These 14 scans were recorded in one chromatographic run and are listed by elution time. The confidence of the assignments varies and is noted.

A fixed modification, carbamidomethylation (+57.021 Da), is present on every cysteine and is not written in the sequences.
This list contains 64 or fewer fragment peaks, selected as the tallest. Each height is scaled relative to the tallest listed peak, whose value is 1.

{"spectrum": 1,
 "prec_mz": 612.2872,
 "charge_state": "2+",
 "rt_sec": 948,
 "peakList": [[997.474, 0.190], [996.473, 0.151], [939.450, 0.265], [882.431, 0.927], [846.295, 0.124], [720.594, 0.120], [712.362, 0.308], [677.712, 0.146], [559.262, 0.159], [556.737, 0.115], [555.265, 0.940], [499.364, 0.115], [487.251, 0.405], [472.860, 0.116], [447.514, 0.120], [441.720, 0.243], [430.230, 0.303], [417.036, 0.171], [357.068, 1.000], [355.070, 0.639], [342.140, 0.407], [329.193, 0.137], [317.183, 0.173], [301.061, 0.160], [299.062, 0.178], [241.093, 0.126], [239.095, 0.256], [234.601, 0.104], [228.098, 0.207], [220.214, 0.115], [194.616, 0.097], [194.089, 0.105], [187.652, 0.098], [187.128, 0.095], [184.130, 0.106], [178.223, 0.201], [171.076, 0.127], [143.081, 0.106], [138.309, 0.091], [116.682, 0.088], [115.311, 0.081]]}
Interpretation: GGP(+15.99)GGP(+15.99)GPQGP(+15.99)P(+15.99)GK - 75% or something unlisted - 25%
Peaks accounted for:
mz,ion
317.18,y3
430.23,y4
487.25,y5
712.36,y7
882.43,y9
441.72,y9 2+
939.45,y10
996.47,y11
555.27,y12 2+
228.10,b3
342.14,b5
143.08,GP(+15.99)-CO internal
171.08,GP(+15.99) internal

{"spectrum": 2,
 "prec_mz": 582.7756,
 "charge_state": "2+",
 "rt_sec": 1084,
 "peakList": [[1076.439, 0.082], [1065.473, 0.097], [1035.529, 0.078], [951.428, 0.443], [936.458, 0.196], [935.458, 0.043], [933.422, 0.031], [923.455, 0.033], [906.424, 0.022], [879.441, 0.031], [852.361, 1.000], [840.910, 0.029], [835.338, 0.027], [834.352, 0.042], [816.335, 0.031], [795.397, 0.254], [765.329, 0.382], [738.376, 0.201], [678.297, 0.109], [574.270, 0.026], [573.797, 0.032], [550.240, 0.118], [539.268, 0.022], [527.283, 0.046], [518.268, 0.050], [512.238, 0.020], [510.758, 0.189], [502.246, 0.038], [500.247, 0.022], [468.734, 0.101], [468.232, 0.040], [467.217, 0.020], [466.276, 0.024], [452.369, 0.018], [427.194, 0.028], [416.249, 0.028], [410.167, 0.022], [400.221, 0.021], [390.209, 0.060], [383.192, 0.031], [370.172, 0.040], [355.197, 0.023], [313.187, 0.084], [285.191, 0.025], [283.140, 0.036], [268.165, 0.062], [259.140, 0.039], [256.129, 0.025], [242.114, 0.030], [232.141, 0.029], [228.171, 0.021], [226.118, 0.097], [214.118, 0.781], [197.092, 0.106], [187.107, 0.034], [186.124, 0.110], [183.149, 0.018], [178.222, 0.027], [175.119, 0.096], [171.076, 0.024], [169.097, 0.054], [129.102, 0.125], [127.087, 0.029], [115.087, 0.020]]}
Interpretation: VNVSSQCSQR - 99%
Mods: only the fixed ones
Matched intensity: 61%
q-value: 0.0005
Termini: one end was not made by the enzyme
Peaks accounted for:
mz,ion
175.12,y1
390.21,y3
550.24,y4
678.30,y5
765.33,y6
852.36,y7
951.43,y8
1065.47,y9
214.12,b2
313.19,b3
400.22,b4
834.35,y7-H2O
835.34,y7-NH3
933.42,y8-H2O
467.22,y8-H2O 2+
197.09,b2-NH3
383.19,b4-NH3
186.12,a2
285.19,a3
169.10,VS-H2O internal
187.11,VS internal

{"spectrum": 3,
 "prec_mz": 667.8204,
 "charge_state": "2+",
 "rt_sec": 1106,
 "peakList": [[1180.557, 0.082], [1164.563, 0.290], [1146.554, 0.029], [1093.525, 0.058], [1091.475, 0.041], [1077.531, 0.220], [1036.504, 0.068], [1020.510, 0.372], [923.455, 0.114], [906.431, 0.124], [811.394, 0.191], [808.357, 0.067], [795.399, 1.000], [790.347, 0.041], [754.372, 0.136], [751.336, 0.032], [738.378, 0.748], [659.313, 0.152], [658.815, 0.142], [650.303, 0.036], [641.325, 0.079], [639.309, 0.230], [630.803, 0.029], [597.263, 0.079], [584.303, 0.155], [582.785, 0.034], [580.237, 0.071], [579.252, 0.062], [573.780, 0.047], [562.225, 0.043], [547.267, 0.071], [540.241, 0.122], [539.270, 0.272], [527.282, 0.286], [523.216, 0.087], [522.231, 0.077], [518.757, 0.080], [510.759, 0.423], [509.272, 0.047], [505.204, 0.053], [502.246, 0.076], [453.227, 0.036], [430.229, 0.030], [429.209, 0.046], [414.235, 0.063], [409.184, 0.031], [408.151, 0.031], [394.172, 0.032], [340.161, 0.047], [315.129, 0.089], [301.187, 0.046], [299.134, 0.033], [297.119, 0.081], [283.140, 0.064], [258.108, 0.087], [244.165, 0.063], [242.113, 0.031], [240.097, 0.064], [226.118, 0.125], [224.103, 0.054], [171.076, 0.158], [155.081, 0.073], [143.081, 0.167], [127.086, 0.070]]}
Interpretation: GP(+15.99)SGPQGPGGP(+15.99)P(+15.99)GPK - 75% or something unlisted - 25%
Peaks accounted for:
mz,ion
244.17,y2
301.19,y3
414.24,y4
527.28,y5
584.30,y6
641.33,y7
738.38,y8
795.40,y9
923.46,y10
1020.51,y11
510.76,y11 2+
1077.53,y12
539.27,y12 2+
1164.56,y13
582.79,y13 2+
639.31,y14 2+
171.08,b2
258.11,b3
315.13,b4
540.24,b6
597.26,b7
751.34,b9
808.36,b10
1091.48,b13
906.43,y10-NH3
502.25,y11-NH3 2+
1146.55,y13-H2O
573.78,y13-H2O 2+
240.10,b3-H2O
297.12,b4-H2O
394.17,b5-H2O
522.23,b6-H2O
523.22,b6-NH3
579.25,b7-H2O
580.24,b7-NH3
790.35,b10-H2O
143.08,a2
658.82,parent-H2O 2+
127.09,GP-CO internal
155.08,GP internal
224.10,SGP-H2O internal
226.12,PQ internal
242.11,SGP internal
283.14,GPQ internal
340.16,GPQG internal
659.31,parent-H2O 2+ isotope

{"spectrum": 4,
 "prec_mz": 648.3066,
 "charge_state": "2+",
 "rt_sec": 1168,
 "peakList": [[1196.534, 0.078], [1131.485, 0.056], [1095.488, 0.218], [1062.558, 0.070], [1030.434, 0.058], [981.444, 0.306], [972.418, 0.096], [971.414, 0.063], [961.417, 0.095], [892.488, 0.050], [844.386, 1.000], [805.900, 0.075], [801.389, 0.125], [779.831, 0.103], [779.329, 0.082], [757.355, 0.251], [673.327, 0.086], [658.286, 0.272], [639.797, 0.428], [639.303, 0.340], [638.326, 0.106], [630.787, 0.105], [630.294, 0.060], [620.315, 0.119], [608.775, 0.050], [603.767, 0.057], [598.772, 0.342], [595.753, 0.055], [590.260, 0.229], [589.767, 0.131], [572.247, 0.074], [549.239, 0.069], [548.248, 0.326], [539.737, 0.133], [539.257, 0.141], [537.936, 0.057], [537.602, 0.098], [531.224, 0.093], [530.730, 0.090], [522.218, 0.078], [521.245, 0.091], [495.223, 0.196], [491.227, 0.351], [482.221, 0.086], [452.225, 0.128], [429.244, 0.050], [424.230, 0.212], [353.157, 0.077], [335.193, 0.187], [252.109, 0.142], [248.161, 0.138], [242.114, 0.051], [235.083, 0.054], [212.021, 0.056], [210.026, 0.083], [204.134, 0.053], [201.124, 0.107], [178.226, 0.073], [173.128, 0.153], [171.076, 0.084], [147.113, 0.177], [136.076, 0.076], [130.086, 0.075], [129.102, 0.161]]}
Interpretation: VTNHSVYCSTK - 99%
Mods: only the fixed ones
Matched intensity: 78%
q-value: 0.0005
Termini: one end was not made by the enzyme
Peaks accounted for:
mz,ion
147.11,y1
248.16,y2
335.19,y3
495.22,y4
658.29,y5
757.36,y6
844.39,y7
981.44,y8
491.23,y8 2+
1095.49,y9
548.25,y9 2+
1196.53,y10
598.77,y10 2+
201.12,b2
452.23,b4
539.26,b5
638.33,b6
801.39,b7
961.42,b8
129.10,y1-H2O
130.09,y1-NH3
482.22,y8-H2O 2+
539.74,y9-NH3 2+
589.77,y10-H2O 2+
590.26,y10-NH3 2+
521.25,b5-H2O
620.32,b6-H2O
1030.43,b9-H2O
1131.49,b10-H2O
173.13,a2
424.23,a4
639.30,parent-H2O 2+
639.80,parent-NH3 2+
252.11,NH internal
353.16,TNH internal
136.08,Imm-Y

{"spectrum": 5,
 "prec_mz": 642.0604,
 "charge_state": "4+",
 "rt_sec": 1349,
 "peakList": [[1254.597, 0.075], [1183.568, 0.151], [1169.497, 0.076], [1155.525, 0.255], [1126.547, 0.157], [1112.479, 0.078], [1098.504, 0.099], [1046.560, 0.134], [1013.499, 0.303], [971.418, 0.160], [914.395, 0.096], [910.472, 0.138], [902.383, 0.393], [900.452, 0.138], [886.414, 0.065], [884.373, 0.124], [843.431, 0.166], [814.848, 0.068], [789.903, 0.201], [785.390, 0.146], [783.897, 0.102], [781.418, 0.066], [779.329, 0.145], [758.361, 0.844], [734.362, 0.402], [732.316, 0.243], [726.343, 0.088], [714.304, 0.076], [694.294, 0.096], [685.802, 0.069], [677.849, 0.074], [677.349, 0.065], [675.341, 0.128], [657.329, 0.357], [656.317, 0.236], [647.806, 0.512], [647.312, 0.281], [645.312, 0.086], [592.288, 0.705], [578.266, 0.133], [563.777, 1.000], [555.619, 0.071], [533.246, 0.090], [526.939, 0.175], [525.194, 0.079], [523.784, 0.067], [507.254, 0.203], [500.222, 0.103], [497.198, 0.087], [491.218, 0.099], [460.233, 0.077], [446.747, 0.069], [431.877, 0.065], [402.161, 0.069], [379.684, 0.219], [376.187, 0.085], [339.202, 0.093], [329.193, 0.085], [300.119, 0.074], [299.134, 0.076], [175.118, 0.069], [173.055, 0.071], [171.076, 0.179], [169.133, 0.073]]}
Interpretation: no peptide assigned

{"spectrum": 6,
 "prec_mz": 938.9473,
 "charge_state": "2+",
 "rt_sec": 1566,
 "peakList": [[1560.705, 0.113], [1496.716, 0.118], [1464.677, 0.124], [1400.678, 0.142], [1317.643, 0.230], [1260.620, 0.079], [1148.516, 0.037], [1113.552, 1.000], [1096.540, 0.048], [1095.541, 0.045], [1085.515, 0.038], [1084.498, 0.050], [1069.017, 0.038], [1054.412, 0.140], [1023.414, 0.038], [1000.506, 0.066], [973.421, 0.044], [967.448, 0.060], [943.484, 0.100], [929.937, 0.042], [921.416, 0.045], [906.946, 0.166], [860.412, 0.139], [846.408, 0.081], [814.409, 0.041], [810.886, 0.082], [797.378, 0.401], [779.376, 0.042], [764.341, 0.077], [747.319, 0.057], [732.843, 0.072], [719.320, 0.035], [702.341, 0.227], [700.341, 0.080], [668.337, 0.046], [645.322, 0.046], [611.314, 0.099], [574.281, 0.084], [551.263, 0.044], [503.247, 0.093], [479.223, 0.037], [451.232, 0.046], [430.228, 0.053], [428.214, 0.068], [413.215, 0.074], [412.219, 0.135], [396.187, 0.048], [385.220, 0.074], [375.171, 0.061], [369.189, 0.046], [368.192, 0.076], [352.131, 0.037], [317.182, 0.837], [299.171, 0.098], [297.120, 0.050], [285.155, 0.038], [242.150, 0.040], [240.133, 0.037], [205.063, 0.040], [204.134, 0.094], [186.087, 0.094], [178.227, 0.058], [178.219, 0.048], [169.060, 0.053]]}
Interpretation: GQAGVM(+15.99)GFP(+15.99)GP(+15.99)KGAAGEP(+15.99)GK - 75% or something unlisted - 25%
Peaks accounted for:
mz,ion
204.13,y2
317.18,y3
503.25,y5
574.28,y6
645.32,y7
702.34,y8
943.48,y10
1000.51,y11
1113.55,y12
1260.62,y13
1317.64,y14
1464.68,y15
732.84,y15 2+
810.89,y17 2+
846.41,y18 2+
186.09,b2
413.22,b5
764.34,b8
1560.71,b17
299.17,y3-H2O
428.21,y4-H2O
1095.54,y12-H2O
1096.54,y12-NH3
1400.68,y15-CH4SO
814.41,y18-CH4SO 2+
169.06,b2-NH3
297.12,b4-NH3
396.19,b5-NH3
700.34,b8-CH4SO
747.32,b8-NH3
1496.72,b17-CH4SO
385.22,a5
906.95,parent-CH4SO 2+
929.94,parent-H2O 2+
205.06,M(+15.99)G internal
242.15,P(+15.99)K internal
352.13,M(+15.99)GF internal
375.17,AGVM(+15.99) internal
412.22,P(+15.99)GP(+15.99)K internal

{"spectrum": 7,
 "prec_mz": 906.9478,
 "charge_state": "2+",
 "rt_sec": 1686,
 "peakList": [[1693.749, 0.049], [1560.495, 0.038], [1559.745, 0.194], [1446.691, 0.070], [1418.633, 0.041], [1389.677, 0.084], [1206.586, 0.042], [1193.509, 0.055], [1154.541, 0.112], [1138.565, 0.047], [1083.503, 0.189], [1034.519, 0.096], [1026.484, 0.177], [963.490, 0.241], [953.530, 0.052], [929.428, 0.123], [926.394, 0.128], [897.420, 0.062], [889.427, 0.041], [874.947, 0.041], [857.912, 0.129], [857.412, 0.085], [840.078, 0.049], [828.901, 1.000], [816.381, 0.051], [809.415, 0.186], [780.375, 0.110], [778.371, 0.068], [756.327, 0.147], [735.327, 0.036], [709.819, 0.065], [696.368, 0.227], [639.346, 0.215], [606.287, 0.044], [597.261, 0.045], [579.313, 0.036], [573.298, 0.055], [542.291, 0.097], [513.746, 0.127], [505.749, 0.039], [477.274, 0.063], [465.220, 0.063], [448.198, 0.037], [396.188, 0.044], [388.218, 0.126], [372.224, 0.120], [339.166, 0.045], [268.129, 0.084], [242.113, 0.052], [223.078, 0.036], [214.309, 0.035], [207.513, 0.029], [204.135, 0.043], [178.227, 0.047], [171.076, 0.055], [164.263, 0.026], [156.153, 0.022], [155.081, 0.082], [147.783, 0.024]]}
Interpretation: VGPP(+15.99)GPSGNAGPP(+15.99)GPP(+15.99)GPAGK - 70% or something unlisted - 30%
Peaks accounted for:
mz,ion
204.14,y2
372.22,y4
542.29,y6
639.35,y7
696.37,y8
809.42,y9
963.49,y11
1034.52,y12
1389.68,y16
1446.69,y17
1559.75,y18
780.38,y18 2+
828.90,y19 2+
857.41,y20 2+
155.08,GP internal
171.08,P(+15.99)G internal
242.11,GPS internal
268.13,GPP(+15.99) internal
339.17,AGPP(+15.99) internal
396.19,P(+15.99)GPAG internal
857.91,y20 2+ isotope

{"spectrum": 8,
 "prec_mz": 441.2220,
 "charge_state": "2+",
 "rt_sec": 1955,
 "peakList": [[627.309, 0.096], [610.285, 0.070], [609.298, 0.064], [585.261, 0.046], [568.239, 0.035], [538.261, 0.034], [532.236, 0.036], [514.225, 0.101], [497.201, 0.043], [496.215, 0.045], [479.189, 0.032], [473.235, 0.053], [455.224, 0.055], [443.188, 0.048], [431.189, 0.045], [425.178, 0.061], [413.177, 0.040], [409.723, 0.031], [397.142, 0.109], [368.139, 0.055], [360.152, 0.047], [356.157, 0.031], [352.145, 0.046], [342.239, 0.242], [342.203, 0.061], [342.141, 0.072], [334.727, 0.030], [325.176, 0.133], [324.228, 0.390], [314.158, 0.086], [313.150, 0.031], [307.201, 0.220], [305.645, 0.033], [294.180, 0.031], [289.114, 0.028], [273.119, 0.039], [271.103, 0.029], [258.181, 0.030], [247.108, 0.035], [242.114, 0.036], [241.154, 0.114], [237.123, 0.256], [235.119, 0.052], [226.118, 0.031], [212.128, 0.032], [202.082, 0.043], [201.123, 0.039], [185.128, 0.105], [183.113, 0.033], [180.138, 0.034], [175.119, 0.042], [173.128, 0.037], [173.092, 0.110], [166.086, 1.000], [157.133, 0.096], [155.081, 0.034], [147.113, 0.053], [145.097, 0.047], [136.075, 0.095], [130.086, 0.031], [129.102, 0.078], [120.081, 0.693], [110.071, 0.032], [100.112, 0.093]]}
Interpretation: IASNSATAF - 98%
Mods: none
Matched intensity: 47%
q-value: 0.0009
Termini: one end was not made by the enzyme
Peaks accounted for:
mz,ion
166.09,y1
237.12,y2
610.29,y6
185.13,b2
473.24,b5
455.22,b5-H2O
627.31,b7-H2O
157.13,a2
145.10,AT-CO internal
155.08,AT-H2O internal
173.09,AT internal
202.08,SN internal
271.10,SNS-H2O internal
273.12,ASN internal
289.11,SNS internal
360.15,ASNS internal
120.08,Imm-F

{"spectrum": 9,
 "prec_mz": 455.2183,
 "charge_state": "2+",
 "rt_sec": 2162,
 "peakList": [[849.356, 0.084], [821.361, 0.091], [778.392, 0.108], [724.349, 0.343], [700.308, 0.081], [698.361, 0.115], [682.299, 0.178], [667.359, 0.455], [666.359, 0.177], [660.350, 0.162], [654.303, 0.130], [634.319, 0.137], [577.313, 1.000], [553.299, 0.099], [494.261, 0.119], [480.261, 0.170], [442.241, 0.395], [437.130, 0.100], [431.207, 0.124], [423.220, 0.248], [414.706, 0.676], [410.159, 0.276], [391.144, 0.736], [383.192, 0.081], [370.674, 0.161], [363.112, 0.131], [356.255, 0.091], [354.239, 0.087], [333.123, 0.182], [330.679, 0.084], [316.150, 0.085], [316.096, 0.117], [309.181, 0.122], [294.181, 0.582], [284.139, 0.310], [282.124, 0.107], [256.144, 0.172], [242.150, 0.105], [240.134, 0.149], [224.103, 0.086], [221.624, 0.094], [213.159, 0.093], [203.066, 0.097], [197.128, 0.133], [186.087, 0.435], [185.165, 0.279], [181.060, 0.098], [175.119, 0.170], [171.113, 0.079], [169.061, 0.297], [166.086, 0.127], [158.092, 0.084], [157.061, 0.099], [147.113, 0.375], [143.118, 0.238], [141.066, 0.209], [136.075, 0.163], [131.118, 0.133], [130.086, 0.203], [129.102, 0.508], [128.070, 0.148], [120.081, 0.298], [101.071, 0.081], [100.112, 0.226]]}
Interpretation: ANM(+15.99)PWFK - 99%
Mods: oxidation on M3
Matched intensity: 39%
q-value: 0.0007
Termini: one end was not made by the enzyme
Peaks accounted for:
mz,ion
147.11,y1
294.18,y2
480.26,y3
577.31,y4
724.35,y5
186.09,b2
333.12,b3
129.10,y1-H2O
130.09,y1-NH3
660.35,y5-CH4SO
821.36,y6-NH3
169.06,b2-NH3
316.10,b3-NH3
158.09,a2
423.22,parent-CH4SO 2+
431.21,PWF internal
120.08,Imm-F

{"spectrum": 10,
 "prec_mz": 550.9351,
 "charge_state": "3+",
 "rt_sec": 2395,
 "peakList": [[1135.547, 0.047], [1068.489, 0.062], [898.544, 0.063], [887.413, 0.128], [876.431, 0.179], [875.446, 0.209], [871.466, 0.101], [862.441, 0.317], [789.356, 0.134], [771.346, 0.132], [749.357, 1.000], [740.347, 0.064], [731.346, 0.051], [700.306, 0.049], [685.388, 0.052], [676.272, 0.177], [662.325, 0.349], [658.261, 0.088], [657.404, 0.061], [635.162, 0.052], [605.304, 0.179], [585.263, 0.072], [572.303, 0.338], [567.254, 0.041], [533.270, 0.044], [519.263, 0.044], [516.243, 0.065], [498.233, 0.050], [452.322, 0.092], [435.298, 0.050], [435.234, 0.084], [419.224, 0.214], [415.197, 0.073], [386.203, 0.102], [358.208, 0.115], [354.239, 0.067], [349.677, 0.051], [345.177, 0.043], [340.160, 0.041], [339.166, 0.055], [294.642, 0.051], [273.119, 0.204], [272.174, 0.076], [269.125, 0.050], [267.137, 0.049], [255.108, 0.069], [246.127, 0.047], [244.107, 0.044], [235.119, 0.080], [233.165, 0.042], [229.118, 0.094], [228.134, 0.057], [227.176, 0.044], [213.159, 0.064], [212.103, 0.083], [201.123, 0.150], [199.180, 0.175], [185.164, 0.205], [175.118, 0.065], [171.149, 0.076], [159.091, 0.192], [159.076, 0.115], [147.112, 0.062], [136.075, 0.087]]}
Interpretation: ASAGTQCLISGWGNTK - 99%
Mods: only the fixed ones
Matched intensity: 56%
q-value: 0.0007
Termini: one end was not made by the enzyme
Peaks accounted for:
mz,ion
147.11,y1
419.22,y4
605.30,y5
662.33,y6
749.36,y7
862.44,y8
1135.55,y10
159.08,b2
516.24,b6
676.27,b7
789.36,b8
345.18,y3-NH3
294.64,y5-NH3 2+
731.35,y7-H2O
212.10,b3-H2O
269.13,b4-H2O
498.23,b6-H2O
658.26,b7-H2O
771.35,b8-H2O
199.18,LI-CO internal
201.12,IS internal
227.18,LI internal
244.11,GW internal
255.11,GNT-H2O internal
273.12,GNT internal
159.09,Imm-W

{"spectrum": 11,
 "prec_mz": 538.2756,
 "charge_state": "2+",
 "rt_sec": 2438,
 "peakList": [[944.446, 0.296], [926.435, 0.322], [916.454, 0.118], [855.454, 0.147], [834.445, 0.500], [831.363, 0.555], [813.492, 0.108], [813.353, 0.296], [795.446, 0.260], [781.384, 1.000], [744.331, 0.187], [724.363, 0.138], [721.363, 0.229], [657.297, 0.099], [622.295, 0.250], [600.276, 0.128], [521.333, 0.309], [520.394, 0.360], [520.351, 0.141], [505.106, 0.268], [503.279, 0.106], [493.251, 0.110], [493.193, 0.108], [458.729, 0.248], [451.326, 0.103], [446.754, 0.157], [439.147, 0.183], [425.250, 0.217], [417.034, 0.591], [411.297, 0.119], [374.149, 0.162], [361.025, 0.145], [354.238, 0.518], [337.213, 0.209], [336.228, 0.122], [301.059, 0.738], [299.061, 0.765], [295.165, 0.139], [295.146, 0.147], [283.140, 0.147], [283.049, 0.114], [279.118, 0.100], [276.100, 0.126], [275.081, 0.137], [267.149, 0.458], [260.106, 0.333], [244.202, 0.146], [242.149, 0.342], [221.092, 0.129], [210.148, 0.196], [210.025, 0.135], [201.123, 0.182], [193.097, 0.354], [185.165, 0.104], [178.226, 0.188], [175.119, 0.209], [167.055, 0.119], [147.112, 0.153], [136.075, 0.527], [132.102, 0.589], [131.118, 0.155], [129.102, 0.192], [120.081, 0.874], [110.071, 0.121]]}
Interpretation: GYELHGSSLL - 99%
Mods: none
Matched intensity: 23%
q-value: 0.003
Termini: one end was not made by the enzyme
Peaks accounted for:
mz,ion
132.10,y1
855.45,y8
221.09,b2
600.28,b5
657.30,b6
744.33,b7
831.36,b8
944.45,b9
813.35,b8-H2O
926.44,b9-H2O
193.10,a2
916.45,a9
110.07,Imm-H
136.08,Imm-Y

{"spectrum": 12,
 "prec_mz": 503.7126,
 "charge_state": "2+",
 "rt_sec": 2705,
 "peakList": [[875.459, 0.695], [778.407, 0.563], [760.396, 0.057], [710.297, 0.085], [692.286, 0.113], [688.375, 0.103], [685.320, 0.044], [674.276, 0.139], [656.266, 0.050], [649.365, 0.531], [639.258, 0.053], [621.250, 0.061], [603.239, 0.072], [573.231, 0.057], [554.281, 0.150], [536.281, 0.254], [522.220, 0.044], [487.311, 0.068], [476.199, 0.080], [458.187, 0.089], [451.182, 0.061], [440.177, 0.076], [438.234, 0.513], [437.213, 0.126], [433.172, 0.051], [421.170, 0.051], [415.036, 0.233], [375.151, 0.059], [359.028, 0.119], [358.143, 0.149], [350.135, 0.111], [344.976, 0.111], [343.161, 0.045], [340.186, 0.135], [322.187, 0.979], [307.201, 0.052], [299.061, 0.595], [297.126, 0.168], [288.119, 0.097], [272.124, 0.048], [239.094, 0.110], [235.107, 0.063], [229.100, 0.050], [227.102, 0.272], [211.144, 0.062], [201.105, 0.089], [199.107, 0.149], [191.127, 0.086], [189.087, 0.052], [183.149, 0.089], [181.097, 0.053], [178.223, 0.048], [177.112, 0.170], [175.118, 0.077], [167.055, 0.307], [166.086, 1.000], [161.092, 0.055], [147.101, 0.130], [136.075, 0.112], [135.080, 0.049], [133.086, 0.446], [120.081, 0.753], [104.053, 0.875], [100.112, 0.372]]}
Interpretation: TSTADYAMF - 99%
Mods: none
Matched intensity: 32%
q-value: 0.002
Termini: one end was not made by the enzyme
Peaks accounted for:
mz,ion
166.09,y1
297.13,y2
189.09,b2
476.20,b5
639.26,b6
710.30,b7
272.12,b3-H2O
343.16,b4-H2O
458.19,b5-H2O
621.25,b6-H2O
692.29,b7-H2O
161.09,a2
288.12,TAD internal
350.14,ADY internal
375.15,STAD internal
421.17,ADYA internal
451.18,TADY internal
104.05,Imm-M
120.08,Imm-F
136.08,Imm-Y

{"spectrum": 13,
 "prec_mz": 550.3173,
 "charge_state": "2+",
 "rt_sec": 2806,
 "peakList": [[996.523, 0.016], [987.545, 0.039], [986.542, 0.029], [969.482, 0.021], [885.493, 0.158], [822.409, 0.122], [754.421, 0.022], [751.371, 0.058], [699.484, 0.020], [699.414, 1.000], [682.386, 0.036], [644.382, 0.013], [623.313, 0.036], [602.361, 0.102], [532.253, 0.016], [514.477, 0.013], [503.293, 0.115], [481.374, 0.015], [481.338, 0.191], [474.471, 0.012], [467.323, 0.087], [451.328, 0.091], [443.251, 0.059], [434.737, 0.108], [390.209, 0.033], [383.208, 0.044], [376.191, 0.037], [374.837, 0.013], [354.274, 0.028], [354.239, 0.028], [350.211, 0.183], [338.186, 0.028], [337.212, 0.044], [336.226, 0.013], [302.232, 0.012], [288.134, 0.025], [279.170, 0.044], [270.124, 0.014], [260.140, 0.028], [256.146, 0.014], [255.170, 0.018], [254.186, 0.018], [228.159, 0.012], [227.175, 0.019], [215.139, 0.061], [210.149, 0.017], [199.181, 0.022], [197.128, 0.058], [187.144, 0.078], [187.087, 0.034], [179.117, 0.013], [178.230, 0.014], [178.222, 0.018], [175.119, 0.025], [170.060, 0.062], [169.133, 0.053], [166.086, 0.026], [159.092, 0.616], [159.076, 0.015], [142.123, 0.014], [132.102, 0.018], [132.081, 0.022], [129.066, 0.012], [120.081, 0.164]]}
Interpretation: LTWPVLQSR - 99%
Mods: none
Matched intensity: 63%
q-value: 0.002
Termini: one end was not made by the enzyme
Peaks accounted for:
mz,ion
175.12,y1
390.21,y3
503.29,y4
602.36,y5
699.41,y6
350.21,y6 2+
885.49,y7
443.25,y7 2+
986.54,y8
215.14,b2
682.39,y6-NH3
434.74,y7-NH3 2+
197.13,b2-H2O
383.21,b3-H2O
187.14,a2
260.14,TW-CO internal
270.12,TW-H2O internal
288.13,TW internal
159.09,Imm-W

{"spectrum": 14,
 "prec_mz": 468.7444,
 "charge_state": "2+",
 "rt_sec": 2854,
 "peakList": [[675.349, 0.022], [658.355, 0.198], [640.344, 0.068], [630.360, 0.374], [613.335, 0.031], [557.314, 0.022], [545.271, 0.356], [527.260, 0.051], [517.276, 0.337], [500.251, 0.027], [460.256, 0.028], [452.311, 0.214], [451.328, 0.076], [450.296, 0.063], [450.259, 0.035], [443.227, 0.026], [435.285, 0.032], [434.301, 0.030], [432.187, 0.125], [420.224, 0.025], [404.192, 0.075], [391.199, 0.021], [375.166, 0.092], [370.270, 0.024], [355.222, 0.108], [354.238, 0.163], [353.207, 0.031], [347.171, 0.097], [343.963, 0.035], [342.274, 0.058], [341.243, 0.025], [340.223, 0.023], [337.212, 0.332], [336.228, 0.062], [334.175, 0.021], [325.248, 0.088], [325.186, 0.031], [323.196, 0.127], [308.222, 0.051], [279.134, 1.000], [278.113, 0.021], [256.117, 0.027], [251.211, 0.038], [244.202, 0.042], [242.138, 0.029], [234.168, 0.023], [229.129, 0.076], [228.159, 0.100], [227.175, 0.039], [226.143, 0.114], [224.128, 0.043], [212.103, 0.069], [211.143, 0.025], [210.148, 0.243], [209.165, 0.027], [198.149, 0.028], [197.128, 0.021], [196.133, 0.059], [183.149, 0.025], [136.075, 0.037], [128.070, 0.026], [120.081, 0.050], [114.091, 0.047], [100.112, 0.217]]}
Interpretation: LPGGYGLPY - 95%
Mods: none
Matched intensity: 47%
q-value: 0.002
Termini: one end was not made by the enzyme
Peaks accounted for:
mz,ion
279.13,y2
211.14,b2
325.19,b4
545.27,b6
658.36,b7
527.26,b6-H2O
640.34,b7-H2O
183.15,a2
517.28,a6
630.36,a7
212.10,PGG internal
278.11,GGY internal
334.18,YGL internal
375.17,PGGY internal
391.20,GYGL internal
432.19,PGGYG internal
136.08,Imm-Y

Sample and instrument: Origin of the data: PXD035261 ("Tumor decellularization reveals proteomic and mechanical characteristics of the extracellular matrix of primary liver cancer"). Derived from Homo sapiens. The study characterizes the extracellular matrix of primary liver cancers (hepatocellular carcinoma and cholangiocarcinoma) by decellularizing tumor and adjacent liver tissue and profiling the matrix proteome, alongside mechanical testing. Tumor and adjacent non-tumor matrix scaffolds from patients were analyzed by label-free proteomics, some with repeat injections. Protease for the digest: trypsin. Spectra were recorded on Orbitrap Fusion Lumos using HCD fragmentation.